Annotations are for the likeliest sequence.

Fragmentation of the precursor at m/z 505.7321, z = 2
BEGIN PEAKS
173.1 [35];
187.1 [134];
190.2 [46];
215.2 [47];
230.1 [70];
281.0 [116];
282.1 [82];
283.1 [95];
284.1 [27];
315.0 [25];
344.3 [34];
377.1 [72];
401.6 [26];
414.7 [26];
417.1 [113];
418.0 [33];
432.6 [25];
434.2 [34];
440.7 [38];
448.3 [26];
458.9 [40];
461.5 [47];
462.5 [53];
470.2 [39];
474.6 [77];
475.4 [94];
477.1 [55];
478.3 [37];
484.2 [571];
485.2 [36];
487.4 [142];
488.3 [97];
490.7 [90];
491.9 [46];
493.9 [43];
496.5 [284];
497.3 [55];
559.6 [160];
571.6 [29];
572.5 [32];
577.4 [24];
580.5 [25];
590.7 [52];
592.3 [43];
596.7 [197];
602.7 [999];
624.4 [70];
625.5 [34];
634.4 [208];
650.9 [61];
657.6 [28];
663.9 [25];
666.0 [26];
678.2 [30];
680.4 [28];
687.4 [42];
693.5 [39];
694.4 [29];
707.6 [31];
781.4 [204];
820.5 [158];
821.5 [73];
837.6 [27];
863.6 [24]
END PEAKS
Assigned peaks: 448.3 [y4], 577.4 [y5 +E], 634.4 [y6 +G], 781.4 [y7 +F], 230.1 [b1 +(carb)-W], 377.1 [b2 +F], 434.2 [b3 +G], 678.2 [b5 +ED]
Potential peptides:
1. (carb)-WFGEDVSK (90%)
Modified residues: carbamylation on the N-terminus | Elemental formula: C46H63N11O15 | Precursor mass error: -0.9 ppm | Backbone bonds with an ion: 5 of 7 | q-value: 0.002

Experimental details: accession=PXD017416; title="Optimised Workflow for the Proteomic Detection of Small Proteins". The biological source of the sample is Bacillus subtilis subsp. subtilis str. 168. Recorded for this sample: strain: 168 trp+; material: cells; extract: Lys-C digest; method: LTQ Orbitrap Elite, CID. For these spectra the fragmentation method was CID. Fragment masses are of low resolution, good to about 0.5 m/z.